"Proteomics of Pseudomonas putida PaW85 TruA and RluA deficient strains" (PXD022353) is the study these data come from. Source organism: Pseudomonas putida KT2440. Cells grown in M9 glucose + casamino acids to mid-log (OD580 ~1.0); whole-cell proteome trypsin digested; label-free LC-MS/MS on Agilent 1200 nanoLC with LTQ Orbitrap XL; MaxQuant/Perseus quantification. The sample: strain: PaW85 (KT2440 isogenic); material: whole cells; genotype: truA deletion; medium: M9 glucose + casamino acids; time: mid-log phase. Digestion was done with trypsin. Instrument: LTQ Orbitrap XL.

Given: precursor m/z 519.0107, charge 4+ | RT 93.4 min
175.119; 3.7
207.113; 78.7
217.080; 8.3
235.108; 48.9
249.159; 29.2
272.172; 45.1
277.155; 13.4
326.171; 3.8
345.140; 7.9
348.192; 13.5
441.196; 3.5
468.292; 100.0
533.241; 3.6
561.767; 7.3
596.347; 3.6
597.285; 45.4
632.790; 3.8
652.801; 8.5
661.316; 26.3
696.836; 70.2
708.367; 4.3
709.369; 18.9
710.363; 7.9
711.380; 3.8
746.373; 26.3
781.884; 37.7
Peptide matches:
1. AYLYAVAQAC[+57.0215]DRGETTRK: 90%
Calculated mass: 2072.0109 Da; Precursor mass error: +1.3 ppm; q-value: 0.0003; From protein: Isovaleryl-CoA dehydrogenase, mitochondrial (ivd, Q88FM5); Location: 302-319; Species: Pseudomonas putida
Fragment matches: 207.11 [a2], 235.11 [b2], 249.16 [internal-YL-CO], 277.16 [internal-YL], 348.19 [b3], 561.77 [y9++], 597.29 [y10++], 652.80 [y11-NH3++], 661.32 [y11++], 696.84 [y12++], 746.37 [y13++], 781.88 [y14++]